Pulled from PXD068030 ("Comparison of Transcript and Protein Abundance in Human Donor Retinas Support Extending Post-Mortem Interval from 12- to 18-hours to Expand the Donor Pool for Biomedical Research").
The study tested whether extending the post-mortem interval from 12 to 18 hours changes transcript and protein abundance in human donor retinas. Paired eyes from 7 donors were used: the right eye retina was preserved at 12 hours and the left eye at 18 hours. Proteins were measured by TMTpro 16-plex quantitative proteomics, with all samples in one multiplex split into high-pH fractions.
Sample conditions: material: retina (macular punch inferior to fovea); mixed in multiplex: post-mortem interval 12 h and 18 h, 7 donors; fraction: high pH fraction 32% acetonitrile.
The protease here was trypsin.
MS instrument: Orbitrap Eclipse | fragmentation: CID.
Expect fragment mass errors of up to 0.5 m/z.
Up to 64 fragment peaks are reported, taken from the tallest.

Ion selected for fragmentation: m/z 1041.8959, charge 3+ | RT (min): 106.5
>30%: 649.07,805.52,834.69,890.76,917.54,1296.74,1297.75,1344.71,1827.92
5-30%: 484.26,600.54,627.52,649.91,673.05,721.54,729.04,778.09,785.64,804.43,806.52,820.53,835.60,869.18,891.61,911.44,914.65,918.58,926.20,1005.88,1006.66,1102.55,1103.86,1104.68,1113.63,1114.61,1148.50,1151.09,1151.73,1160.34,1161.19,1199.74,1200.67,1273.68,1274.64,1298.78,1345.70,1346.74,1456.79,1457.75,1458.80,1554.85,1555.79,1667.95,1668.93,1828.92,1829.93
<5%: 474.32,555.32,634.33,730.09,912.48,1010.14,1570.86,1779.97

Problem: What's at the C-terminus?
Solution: Arginine, written R.

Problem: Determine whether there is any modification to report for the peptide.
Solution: Yes, it bears a TMTpro tag on the N-terminus, carbamidomethylation on C8 and carbamidomethylation on C13.

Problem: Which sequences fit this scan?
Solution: (tmtpro)-WSPELPVC(cam)APIIC(cam)PPPSIPTFATLR (99%)

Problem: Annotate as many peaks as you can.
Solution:
649.07 y12^2+
1296.74 y12
1297.75 y12 13C
834.69 b12^2+
1344.71 b9
917.54 b5
805.52 y7
1827.92 b13
890.76 y16^2+
778.09 b11^2+
729.04 y13^2+
1456.79 y13
1345.70 b9 13C
914.65 b13^2+
1828.92 b13 13C
1457.75 y13 13C
918.58 y8
1667.95 b12
600.54 y11^2+
806.52 y7 13C
1273.68 b8 or y23^2+
1113.63 b7
673.05 b9^2+
1199.74 y11
1668.93 b12 13C
1554.85 b11
1103.86 b17^2+
785.64 y14^2+
926.20 y17^2+
1160.34 b18^2+
1555.79 b11 13C
1151.09 b18-H2O^2+
1102.55 y10
1114.61 b7 13C
1200.67 y11 13C
804.43 b4
1779.97 y16

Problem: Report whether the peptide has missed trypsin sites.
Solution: Zero missed sites.

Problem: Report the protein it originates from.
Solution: Beta-2-glycoprotein 1 (APOH, P02749), residues 130 to 154.

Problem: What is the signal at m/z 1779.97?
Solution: Identity of m/z 1779.97: y16 - the last 16 residues (PIICPPPSIPTFATLR), charge 1+.

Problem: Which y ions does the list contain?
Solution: y7, y8, y10, y11, y12, y13, y14, y16 and y17.